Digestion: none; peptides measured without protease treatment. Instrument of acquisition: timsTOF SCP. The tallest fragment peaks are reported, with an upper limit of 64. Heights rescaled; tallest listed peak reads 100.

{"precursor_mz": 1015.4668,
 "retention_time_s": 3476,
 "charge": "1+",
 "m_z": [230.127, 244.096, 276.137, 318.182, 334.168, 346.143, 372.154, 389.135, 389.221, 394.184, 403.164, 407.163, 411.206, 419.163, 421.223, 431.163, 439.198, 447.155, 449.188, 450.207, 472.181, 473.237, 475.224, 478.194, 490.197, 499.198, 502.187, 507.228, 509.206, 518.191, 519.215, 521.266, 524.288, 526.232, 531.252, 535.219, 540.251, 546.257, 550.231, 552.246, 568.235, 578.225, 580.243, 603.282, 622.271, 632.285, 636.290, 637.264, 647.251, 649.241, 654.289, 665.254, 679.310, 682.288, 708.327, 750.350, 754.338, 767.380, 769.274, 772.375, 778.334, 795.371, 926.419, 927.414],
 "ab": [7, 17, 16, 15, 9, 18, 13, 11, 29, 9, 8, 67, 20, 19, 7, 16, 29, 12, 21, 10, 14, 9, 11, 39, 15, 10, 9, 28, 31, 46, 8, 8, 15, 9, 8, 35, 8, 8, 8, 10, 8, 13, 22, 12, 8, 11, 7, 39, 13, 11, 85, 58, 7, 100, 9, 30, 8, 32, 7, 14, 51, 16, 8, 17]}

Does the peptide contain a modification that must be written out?
No, there is none to report.

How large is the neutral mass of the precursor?
Computed: 1014.460 Da. Method: (m/z − 1.00728) × 1.

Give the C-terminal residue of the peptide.
The residue is alanine (A).

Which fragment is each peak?
772.375 y7
244.096 b2
407.163 b3
478.194 b4
535.219 b5
682.288 b6
795.371 b7
926.419 b8
518.191 b5-NH3
665.254 b6-NH3
778.334 b7-NH3
450.207 a4
507.228 a5
654.289 a6
767.380 a7
276.137 int. AGF
318.182 int. GFL
389.221 int. AGFL
439.198 int. YAGF

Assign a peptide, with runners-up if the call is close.
NEYAGFLMA - near certain, 99%